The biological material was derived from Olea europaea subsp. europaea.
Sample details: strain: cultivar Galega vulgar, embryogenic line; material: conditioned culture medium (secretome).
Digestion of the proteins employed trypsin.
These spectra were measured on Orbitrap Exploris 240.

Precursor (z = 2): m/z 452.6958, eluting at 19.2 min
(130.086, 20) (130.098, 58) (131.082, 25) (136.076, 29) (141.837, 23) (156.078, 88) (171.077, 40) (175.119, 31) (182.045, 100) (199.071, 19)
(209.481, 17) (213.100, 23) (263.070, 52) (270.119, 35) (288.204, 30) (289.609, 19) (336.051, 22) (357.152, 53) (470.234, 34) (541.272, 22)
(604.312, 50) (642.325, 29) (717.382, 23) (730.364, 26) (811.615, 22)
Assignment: DM[Oxidation]TALSGGH
Match probability: 0.99
PTMs: oxidation on M2
Mass error: +1.6 ppm
Explained intensity: 40%
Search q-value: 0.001
Neutral mass: 903.377 Da
Termini: one end was not made by the enzyme
Peak labels:
y1 156.078
b2-CH4SO 199.071
y2 213.100
b2 263.070
y3 270.119
y4 357.152
y5 470.234
y6 541.272
y7 642.325